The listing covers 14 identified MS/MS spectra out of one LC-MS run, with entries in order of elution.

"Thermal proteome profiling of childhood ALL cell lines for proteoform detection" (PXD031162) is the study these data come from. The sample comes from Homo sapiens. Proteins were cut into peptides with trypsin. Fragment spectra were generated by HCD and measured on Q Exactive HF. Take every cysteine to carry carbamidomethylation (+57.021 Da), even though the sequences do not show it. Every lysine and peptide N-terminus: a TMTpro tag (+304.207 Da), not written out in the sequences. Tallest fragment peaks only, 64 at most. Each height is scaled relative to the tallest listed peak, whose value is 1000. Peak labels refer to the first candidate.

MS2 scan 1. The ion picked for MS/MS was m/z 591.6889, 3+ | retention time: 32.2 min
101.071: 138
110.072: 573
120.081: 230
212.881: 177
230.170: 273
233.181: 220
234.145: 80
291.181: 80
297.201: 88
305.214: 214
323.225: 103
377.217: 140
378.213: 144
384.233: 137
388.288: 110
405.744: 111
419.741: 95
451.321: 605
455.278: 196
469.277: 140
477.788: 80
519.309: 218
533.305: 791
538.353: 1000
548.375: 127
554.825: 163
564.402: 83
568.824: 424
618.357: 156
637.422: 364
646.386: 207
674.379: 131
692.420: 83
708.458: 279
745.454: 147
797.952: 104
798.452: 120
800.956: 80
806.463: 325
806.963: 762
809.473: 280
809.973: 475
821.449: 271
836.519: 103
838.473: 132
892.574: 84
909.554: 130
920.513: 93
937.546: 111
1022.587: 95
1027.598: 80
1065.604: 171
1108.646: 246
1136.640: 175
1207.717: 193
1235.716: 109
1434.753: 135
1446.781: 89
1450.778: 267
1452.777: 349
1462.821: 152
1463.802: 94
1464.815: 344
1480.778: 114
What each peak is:
mz,ion
101.071,immonium Q
120.081,immonium F
305.214,whole tag
419.741,b4++
451.321,y1+
469.277,b5++
533.305,b6++
538.353,y2+
568.824,b7++
618.357,b8++
637.422,y3+
674.379,b3-NH3+
708.458,y4+
821.449,b4-NH3+
836.519,y5+
838.473,b4+
909.554,a5+
920.513,b5-NH3+
937.546,b5+
1065.604,b6+
1108.646,a7+
1136.640,b7+
1207.717,a8+
1235.716,b8+
Putative peptide: RETFVQAVSK
Match probability: 99%
Matched intensity: 46%
Bonds covered: 6 of 9
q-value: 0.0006
Organism: Homo sapiens

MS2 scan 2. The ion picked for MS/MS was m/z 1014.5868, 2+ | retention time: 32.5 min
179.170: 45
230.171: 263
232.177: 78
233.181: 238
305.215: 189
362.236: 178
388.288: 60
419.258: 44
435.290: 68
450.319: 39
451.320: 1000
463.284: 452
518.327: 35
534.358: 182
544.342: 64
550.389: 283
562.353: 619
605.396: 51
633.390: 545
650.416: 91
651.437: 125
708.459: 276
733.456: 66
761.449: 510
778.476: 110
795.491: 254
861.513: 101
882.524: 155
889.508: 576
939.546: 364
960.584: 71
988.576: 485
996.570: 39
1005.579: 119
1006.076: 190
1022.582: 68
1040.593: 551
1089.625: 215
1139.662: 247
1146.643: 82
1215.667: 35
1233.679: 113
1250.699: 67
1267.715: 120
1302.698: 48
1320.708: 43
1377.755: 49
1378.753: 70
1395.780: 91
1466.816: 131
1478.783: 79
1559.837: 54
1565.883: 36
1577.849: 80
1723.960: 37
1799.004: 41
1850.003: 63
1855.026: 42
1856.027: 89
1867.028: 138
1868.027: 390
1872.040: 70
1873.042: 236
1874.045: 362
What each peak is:
mz,ion
305.215,whole tag
362.236,b1+
435.290,a2+
451.320,y1+
463.284,b2+
534.358,a3+
544.342,b3-H2O+
550.389,y2+
562.353,b3+
605.396,a4+
633.390,b4+
651.437,y3+
708.459,y4+
733.456,a5+
761.449,b5+
795.491,y5+
861.513,a6+
882.524,y6+
889.508,b6+
939.546,y7+
960.584,a7+
988.576,b7+
1005.579,parent-H2O++
1006.076,parent-NH3++
1022.582,y8-H2O+
1040.593,y8+
1089.625,b8+
1139.662,y9+
1146.643,b9+
1215.667,b10-H2O+
1233.679,b10+
1250.699,y10-NH3+
1267.715,y10+
1302.698,b11-H2O+
1320.708,b11+
1378.753,y11-NH3+
1395.780,y11+
1466.816,y12+
1478.783,b13+
1559.837,b14-H2O+
1565.883,y13+
1577.849,b14+
Putative peptide: GTVAQQVTGSSGTVK
Match probability: 99%
Matched intensity: 78%
Bonds covered: 14 of 14
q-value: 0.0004
Organism: Homo sapiens

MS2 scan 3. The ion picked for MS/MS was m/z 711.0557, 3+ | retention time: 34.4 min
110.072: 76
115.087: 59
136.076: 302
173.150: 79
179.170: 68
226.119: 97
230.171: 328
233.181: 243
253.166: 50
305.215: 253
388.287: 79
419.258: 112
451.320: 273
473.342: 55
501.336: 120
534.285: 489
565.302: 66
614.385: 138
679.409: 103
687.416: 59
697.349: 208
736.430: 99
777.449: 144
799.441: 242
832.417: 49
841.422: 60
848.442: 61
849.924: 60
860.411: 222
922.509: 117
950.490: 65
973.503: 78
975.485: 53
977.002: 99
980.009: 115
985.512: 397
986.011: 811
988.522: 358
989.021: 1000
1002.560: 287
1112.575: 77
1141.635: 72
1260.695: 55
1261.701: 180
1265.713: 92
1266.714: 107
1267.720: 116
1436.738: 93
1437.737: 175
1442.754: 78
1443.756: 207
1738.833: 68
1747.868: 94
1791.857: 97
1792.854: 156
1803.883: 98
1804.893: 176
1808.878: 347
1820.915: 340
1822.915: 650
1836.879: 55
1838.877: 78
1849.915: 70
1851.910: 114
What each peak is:
mz,ion
136.076,immonium Y
305.215,whole tag
419.258,b1+
451.320,y1+
534.285,b2+
565.302,b6++
614.385,y2+
697.349,b3+
777.449,y3+
799.441,y9++
832.417,b10-NH3++
848.442,y10-NH3++
860.411,b4+
973.503,b5+
1002.560,y5+
1112.575,b6-NH3+
1141.635,y6-NH3+
Putative peptide: NDYYIRPQYYK
Match probability: 99%
Matched intensity: 28%
Bonds covered: 9 of 10
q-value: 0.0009
Organism: Homo sapiens
Further peaks fit a co-eluting peptide: PVWGGGNK, 2+, precursor 711.92. Ions: b2+ 501.336, y4+ 679.409, b3+ 687.416, y5+ 736.430, y6+ 922.509

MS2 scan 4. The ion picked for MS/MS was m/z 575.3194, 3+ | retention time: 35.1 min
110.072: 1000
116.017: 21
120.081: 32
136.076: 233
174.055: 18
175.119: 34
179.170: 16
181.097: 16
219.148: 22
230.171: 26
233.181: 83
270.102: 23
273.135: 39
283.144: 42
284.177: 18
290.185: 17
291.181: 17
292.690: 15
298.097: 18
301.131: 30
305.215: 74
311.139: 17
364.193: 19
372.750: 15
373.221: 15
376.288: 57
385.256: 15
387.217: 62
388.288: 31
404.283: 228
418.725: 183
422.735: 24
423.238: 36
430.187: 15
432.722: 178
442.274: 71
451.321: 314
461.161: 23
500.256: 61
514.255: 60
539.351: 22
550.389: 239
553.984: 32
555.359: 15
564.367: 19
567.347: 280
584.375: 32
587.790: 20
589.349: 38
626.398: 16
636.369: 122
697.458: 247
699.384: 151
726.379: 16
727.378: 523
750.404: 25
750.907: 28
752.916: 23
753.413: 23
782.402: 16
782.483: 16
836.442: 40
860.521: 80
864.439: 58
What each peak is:
mz,ion
110.072,immonium H
120.081,immonium F
136.076,immonium Y
270.102,internal CH-CO
273.135,internal HY-CO
283.144,internal YF-CO
298.097,internal CH
301.131,internal HY
305.215,whole tag
311.139,internal YF
376.288,a1+
404.283,b1+
432.722,b4++
451.321,y1+
461.161,internal YCH
514.255,b5++
539.351,a2+
550.389,y2+
567.347,b2+
587.790,b6++
697.458,y3+
699.384,a3+
727.378,b3+
836.442,a4+
860.521,y4+
864.439,b4+
Putative peptide: VYCHYFVK
Match probability: 90%
Matched intensity: 76%
Bonds covered: 7 of 7
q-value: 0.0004
Organism: Homo sapiens

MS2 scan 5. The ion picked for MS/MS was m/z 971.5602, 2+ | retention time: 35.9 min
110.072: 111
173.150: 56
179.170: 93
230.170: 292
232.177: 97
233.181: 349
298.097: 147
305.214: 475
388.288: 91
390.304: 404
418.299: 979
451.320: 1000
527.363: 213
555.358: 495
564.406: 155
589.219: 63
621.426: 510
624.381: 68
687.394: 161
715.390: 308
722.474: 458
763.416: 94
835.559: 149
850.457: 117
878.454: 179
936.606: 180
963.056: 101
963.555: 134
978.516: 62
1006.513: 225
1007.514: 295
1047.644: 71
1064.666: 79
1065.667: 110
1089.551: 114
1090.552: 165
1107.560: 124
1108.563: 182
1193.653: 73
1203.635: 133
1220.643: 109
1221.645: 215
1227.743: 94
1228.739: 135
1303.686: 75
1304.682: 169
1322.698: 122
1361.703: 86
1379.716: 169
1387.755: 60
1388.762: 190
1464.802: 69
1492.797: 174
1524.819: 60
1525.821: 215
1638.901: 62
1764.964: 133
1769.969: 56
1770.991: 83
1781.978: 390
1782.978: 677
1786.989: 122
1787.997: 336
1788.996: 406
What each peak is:
mz,ion
110.072,immonium H
298.097,internal HC
305.214,whole tag
390.304,a1+
418.299,b1+
451.320,y1+
527.363,a2+
555.358,b2+
564.406,y2+
589.219,internal HCYQ
621.426,y3+
687.394,a3+
715.390,b3+
722.474,y4+
835.559,y5+
850.457,a4+
878.454,b4+
936.606,y6+
978.516,a5+
1006.513,b5+
1047.644,y7-NH3+
1064.666,y7+
1089.551,b6-H2O+
1107.560,b6+
1220.643,b7+
1303.686,b8-H2O+
1387.755,y9+
1524.819,y10+
Putative peptide: LHCYQTLTGIK
Match probability: 99%
Matched intensity: 53%
Bonds covered: 10 of 10
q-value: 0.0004
Organism: Homo sapiens

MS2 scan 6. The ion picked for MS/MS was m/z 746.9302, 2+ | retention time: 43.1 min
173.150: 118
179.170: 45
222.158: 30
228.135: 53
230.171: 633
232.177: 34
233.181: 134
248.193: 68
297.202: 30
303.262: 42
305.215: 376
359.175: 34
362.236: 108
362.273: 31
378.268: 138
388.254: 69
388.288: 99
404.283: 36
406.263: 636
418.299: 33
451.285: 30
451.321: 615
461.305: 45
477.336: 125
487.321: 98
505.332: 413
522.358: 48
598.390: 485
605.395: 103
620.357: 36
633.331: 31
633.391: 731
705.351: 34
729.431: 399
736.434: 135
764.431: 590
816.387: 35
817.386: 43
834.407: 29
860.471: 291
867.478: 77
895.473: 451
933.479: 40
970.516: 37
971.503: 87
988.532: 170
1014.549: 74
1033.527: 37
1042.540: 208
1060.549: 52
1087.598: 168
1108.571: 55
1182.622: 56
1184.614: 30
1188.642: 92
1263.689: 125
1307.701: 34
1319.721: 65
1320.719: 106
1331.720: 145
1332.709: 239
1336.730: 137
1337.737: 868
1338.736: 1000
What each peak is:
mz,ion
228.135,internal VQ
305.215,whole tag
359.175,internal VQM
378.268,a1+
406.263,b1+
451.321,y1+
477.336,a2+
487.321,b2-H2O+
505.332,b2+
598.390,y2+
605.395,a3+
633.391,b3+
729.431,y3+
736.434,a4+
764.431,b4+
860.471,y4+
867.478,a5+
895.473,b5+
971.503,y5-NH3+
988.532,y5+
1014.549,a6+
1042.540,b6+
1087.598,y6+
Putative peptide: TVQMMFK
Match probability: 99%
Matched intensity: 57%
Bonds covered: 6 of 6
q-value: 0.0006
Organism: Homo sapiens

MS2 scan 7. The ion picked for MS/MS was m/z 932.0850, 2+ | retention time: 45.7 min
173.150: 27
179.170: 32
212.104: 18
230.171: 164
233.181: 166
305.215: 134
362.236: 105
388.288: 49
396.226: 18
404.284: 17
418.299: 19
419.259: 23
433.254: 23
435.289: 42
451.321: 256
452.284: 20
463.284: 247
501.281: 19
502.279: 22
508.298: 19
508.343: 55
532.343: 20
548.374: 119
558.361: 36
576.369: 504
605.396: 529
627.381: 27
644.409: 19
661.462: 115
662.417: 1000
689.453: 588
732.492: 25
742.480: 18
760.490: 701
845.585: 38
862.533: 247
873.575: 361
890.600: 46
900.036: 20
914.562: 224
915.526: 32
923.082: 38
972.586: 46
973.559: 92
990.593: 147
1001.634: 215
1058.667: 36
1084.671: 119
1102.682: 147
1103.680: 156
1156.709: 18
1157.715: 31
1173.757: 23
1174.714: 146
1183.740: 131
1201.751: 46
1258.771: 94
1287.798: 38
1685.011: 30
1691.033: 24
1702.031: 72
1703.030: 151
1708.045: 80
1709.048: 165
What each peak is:
mz,ion
212.104,internal GPG
305.215,whole tag
362.236,b1+
435.289,a2+
451.321,y1+
463.284,b2+
508.343,y2+
548.374,a3+
558.361,b3-H2O+
576.369,b3+
605.396,y3+
644.409,y10++
661.462,a4+
662.417,y4+
689.453,b4+
732.492,a5+
742.480,b5-H2O+
760.490,b5+
845.585,a6+
862.533,y6+
873.575,b6+
923.082,parent-H2O++
972.586,y7-H2O+
973.559,y7-NH3+
990.593,y7+
1001.634,b7+
1084.671,b8-H2O+
1102.682,b8+
1103.680,y8+
1156.709,y9-H2O+
1173.757,a9+
1174.714,y9+
1183.740,b9-H2O+
1201.751,b9+
1258.771,b10+
1287.798,y10+
Putative peptide: GTLIAIQTVGPGK
Match probability: 99%
Matched intensity: 81%
Bonds covered: 12 of 12
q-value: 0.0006
Organism: Homo sapiens

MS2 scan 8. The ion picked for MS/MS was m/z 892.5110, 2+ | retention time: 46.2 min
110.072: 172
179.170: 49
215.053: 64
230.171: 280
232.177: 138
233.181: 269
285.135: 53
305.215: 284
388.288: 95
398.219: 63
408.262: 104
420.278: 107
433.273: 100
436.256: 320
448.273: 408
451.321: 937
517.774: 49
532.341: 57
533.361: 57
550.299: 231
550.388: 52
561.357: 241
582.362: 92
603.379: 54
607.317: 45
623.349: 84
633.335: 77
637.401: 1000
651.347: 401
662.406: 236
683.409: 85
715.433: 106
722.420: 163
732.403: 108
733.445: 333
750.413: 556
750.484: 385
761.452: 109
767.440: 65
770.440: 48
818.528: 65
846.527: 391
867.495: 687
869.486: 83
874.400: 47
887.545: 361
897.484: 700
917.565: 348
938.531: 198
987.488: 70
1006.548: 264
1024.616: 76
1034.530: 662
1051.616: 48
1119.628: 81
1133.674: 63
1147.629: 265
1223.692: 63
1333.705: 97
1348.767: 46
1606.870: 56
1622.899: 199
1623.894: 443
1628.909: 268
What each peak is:
mz,ion
110.072,immonium H
285.135,internal FH
305.215,whole tag
398.219,internal FHI
408.262,a1+
436.256,b1+
451.321,y1+
517.774,b6++
550.299,b2+
623.349,a3+
633.335,b3-H2O+
637.401,y2+
651.347,b3+
722.420,a4+
732.403,b4-H2O+
750.413,b4+
750.484,y3+
869.486,a5+
887.545,y4+
897.484,b5+
1119.628,a7+
1133.674,y6+
1147.629,b7+
1333.705,b8+
1348.767,y8+
Putative peptide: MNTVFHIWK
Match probability: 99%
Matched intensity: 49%
Bonds covered: 8 of 8
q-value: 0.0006
Organism: Homo sapiens

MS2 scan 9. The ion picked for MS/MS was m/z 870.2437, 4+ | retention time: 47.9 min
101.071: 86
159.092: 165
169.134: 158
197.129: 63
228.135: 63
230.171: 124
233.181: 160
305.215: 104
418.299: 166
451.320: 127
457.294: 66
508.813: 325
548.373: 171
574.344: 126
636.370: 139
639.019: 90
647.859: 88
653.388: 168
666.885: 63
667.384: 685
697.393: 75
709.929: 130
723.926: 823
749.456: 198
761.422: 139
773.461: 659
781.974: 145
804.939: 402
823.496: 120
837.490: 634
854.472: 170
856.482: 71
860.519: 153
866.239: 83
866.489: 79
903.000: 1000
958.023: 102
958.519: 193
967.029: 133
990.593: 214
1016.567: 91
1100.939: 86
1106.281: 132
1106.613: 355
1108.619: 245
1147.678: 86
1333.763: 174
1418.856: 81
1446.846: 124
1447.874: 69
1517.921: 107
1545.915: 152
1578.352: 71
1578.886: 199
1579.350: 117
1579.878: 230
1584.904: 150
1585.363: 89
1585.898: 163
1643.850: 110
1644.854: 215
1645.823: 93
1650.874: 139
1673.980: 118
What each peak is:
mz,ion
101.071,immonium Q
159.092,immonium W
169.134,internal PV-CO
197.129,internal PV
228.135,internal VQ
305.215,whole tag
418.299,b1+
451.320,y1+
457.294,b5++
508.813,y7++
548.373,y2+
574.344,b7++
647.859,y9++
667.384,b8++
697.393,y10++
723.926,b9++
761.422,y12++
773.461,b10++
804.939,y13++
837.490,b11++
854.472,y14++
860.519,y6+
903.000,y15++
958.023,y16-H2O++
958.519,y16-NH3++
967.029,y16++
1016.567,y17++
1147.678,b7+
1333.763,b8+
1418.856,a9+
1446.846,b9+
1517.921,a10+
1545.915,b10+
1673.980,b11+
Putative peptide: LIRPEYAWIVQPVSGAVYDRPGASPK
Match probability: 99%
Matched intensity: 65%
Bonds covered: 16 of 25
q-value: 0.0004
Organism: Homo sapiens

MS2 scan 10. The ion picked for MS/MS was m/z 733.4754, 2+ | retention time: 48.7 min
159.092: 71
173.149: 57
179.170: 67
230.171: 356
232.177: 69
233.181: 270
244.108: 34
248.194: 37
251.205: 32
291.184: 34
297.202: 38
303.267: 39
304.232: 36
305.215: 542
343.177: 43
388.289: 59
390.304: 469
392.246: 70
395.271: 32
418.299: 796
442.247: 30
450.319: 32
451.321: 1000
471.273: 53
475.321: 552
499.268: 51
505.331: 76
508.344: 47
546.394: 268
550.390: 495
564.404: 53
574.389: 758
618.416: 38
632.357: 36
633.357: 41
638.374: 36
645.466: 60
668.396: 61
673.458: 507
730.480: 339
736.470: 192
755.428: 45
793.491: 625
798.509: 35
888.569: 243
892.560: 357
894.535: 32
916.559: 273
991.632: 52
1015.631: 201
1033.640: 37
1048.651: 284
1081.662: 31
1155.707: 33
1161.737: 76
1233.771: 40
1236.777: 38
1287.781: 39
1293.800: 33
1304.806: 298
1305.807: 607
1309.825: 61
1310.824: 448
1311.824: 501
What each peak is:
mz,ion
159.092,immonium W
244.108,internal GW
305.215,whole tag
343.177,internal VGW
390.304,a1+
418.299,b1+
442.247,internal VVGW
451.321,y1+
475.321,b2+
546.394,a3+
550.390,y2+
574.389,b3+
645.466,a4+
673.458,b4+
730.480,b5+
736.470,y3+
793.491,y4+
888.569,a6+
892.560,y5+
916.559,b6+
991.632,y6+
1015.631,b7+
1048.651,y7+
Putative peptide: IGVVGWVK
Match probability: 99%
Matched intensity: 67%
Bonds covered: 7 of 7
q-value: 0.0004
Organism: Homo sapiens

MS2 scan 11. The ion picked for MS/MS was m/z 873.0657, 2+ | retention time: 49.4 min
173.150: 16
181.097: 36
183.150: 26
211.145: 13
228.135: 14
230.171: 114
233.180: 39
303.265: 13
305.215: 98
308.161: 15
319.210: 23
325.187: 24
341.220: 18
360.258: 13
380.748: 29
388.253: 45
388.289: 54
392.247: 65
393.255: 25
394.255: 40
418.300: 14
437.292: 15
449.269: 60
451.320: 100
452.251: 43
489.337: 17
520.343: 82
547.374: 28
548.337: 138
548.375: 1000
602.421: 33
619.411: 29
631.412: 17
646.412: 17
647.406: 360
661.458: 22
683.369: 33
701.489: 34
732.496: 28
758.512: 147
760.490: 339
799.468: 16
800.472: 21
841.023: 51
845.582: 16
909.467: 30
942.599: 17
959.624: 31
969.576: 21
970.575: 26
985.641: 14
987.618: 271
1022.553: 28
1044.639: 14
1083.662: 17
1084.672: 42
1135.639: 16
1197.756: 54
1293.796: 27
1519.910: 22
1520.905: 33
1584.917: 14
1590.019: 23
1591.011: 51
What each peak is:
mz,ion
183.150,internal PI-CO
211.145,internal PI
228.135,internal LN
305.215,whole tag
325.187,internal LNP
341.220,internal LLN
392.247,b1+
449.269,b2+
451.320,y1+
520.343,a3+
548.337,b3+
548.375,y2+
619.411,a4+
647.406,b4+
661.458,y3+
732.496,a5+
758.512,y4+
760.490,b5+
959.624,a7+
985.641,y6+
987.618,b7+
1084.672,b8+
1197.756,b9+
Putative peptide: SGVVLLNPIPK
Match probability: 99%
Matched intensity: 72%
Bonds covered: 9 of 10
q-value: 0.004
Organism: Homo sapiens

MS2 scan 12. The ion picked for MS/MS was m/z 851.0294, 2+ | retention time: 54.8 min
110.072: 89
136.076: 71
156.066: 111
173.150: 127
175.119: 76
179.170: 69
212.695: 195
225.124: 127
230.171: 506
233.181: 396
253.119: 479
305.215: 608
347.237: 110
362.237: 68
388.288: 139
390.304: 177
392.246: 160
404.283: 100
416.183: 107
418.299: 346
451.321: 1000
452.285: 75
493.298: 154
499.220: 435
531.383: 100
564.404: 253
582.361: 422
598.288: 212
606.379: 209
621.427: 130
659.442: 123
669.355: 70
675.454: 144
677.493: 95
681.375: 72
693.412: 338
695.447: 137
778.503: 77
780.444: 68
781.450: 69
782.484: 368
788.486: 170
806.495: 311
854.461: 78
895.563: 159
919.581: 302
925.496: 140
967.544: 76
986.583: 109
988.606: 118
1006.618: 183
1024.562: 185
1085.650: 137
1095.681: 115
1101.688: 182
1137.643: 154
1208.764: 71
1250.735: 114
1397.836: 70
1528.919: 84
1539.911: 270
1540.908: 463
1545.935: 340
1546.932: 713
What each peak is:
mz,ion
305.215,whole tag
392.246,b1+
451.321,y1+
493.298,b2+
582.361,y2+
606.379,b3+
693.412,b4+
695.447,y3+
778.503,a5+
782.484,y4+
788.486,b5-H2O+
806.495,b5+
895.563,y5+
919.581,b6+
988.606,b7-H2O+
1006.618,b7+
1095.681,y7+
1101.688,b8-H2O+
1208.764,y8+
1250.735,b9+
Putative peptide: STLSLISIMK
Match probability: 99%
Matched intensity: 40%
Bonds covered: 9 of 9
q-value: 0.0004
Organism: Homo sapiens

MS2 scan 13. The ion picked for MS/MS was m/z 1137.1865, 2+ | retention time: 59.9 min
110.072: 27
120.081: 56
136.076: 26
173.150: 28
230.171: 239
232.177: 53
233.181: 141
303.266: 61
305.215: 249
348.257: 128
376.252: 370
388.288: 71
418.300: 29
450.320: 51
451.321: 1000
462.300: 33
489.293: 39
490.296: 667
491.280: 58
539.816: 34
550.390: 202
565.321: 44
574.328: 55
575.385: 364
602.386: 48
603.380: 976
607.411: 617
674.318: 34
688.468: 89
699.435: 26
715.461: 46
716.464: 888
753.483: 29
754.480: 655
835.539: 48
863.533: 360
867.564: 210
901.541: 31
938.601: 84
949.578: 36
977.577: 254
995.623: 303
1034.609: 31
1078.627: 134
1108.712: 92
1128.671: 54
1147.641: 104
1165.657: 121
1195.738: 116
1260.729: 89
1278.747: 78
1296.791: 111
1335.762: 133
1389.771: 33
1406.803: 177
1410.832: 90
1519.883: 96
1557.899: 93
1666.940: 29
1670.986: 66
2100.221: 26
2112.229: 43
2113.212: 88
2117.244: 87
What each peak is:
mz,ion
120.081,immonium F
305.215,whole tag
348.257,a1+
376.252,b1+
451.321,y1+
462.300,a2+
490.296,b2+
550.390,y2+
575.385,a3+
603.380,b3+
607.411,y3+
688.468,a4+
699.435,b4-NH3+
716.464,b4+
754.480,y4+
835.539,a5+
863.533,b5+
867.564,y5+
938.601,y6+
949.578,a6+
977.577,b6+
995.623,y7+
1078.627,b7+
1108.712,y8+
1128.671,parent-NH3++
1147.641,b8-H2O+
1165.657,b8+
1195.738,y9+
1260.729,b9-H2O+
1278.747,b9+
1296.791,y10+
1335.762,b10+
1389.771,b11-NH3+
1406.803,b11+
1410.832,y11+
1519.883,b12+
1557.899,y12+
1666.940,b13+
1670.986,y13+
Putative peptide: ANIIFNTSLGAIFGVK
Match probability: 99%
Matched intensity: 87%
Bonds covered: 15 of 15
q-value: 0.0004
Organism: Homo sapiens

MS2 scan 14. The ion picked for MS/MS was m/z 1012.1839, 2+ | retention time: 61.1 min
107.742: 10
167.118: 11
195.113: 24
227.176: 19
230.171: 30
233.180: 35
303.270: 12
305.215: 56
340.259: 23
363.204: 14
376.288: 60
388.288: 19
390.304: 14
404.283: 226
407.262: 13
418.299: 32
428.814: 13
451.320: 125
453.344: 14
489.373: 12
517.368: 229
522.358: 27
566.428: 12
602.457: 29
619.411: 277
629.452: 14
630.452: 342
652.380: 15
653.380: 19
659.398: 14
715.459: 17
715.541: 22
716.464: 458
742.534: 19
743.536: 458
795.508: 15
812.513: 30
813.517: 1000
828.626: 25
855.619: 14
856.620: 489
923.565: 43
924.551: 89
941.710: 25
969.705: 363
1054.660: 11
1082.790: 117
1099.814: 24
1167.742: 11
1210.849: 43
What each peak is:
mz,ion
167.118,internal PP-CO
195.113,internal PP
227.176,internal LL
305.215,whole tag
340.259,internal LLL
363.204,internal PPPA
376.288,a1+
404.283,b1+
451.320,y1+
453.344,internal LLLL
489.373,a2+
517.368,b2+
522.358,y2+
602.457,a3+
619.411,y3+
630.452,b3+
715.541,a4+
716.464,y4+
743.536,b4+
813.517,y5+
828.626,a5+
856.620,b5+
924.551,y6-NH3+
941.710,a6+
969.705,b6+
1054.660,y7+
1082.790,b7+
1167.742,y8+
1210.849,b8+
Putative peptide: VLLLLLLQPPPAK
Match probability: 99%
Matched intensity: 92%
Bonds covered: 12 of 12
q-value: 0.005
Organism: Homo sapiens